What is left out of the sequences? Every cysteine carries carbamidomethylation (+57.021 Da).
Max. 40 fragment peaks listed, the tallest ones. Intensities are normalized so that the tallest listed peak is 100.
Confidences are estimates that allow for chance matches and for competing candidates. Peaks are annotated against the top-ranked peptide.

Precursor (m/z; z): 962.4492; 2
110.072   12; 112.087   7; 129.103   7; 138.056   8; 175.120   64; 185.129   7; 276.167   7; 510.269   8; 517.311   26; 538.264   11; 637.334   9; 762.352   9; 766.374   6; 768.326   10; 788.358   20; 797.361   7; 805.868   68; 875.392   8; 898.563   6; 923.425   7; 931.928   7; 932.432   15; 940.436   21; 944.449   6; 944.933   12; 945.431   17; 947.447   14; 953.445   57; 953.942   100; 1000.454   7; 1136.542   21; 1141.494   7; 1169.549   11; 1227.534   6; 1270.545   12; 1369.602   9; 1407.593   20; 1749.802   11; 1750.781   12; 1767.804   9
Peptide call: unknown

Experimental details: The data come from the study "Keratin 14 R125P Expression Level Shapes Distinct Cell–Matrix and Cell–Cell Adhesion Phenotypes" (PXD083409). Sample organism: Homo sapiens. Sample details: material: integrin adhesion complexes from keratinocytes; time: 72 h culture; extract: DTBP-crosslinked integrin adhesion complex isolation, in-gel trypsin digestion. Enzyme used for proteolysis: trypsin. Run on Q Exactive HF.